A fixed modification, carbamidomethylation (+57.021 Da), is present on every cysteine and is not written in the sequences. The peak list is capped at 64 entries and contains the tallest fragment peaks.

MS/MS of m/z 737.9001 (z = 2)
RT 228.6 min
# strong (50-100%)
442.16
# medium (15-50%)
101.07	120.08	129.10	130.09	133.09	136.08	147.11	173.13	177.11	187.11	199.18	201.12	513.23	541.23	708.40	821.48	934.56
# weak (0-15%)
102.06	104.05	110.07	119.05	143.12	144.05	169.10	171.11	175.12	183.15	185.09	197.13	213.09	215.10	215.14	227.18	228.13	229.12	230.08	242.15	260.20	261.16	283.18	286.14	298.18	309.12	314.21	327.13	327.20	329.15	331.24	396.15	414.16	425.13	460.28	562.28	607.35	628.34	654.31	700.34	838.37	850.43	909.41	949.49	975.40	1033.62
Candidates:
- (pyro)-QTNDVLLTFEALK (99%)
Mods: cyclisation to pyroglutamate on the N-terminus; Elemental formula: C67H107N15O22; Theoretical neutral mass: 1473.7715 Da; Error: +9.6 ppm; Intensity explained: 64%; Cleavages seen: 11 of 12; Source protein: DDB1- and CUL4-associated factor 1 (DCAF1, Q9Y4B6); Taxon: Homo sapiens; Observed mass: 1473.786 Da; Stretches of unproven order: Q1-T2
Explained peaks: 101.07 (imm Q), 102.06 (imm E), 120.08 (imm F), 129.10 (y1-H2O+), 130.09 (y1-NH3+), 147.11 (y1+), 185.09 (a2+), 187.11 (int(DV-CO)), 197.13 (int(LT-H2O)), 199.18 (int(LL-CO)), 213.09 (b2+), 215.10 (int(DV)), 215.14 (int(LT)), 227.18 (int(LL)), 230.08 (int(ND)), 260.20 (y2+), 309.12 (b3-H2O+), 314.21 (y3-NH3+), 327.13 (b3+), 329.15 (int(NDV)), 331.24 (y3+), 414.16 (a4+), 425.13 (b4-NH3+), 442.16 (b4+), 460.28 (y4+), 513.23 (a5+), 541.23 (b5+), 607.35 (y5+), 654.31 (b6+), 708.40 (y6+), 821.48 (y7+), 850.43 (b8-H2O+), 934.56 (y8+)

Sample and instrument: The sample was obtained from Homo sapiens. Recorded for this sample: material: cell line; clinical group: cervical cancer; strain: ME180C13. The protein sample was treated with trypsin for digestion. These are HCD spectra.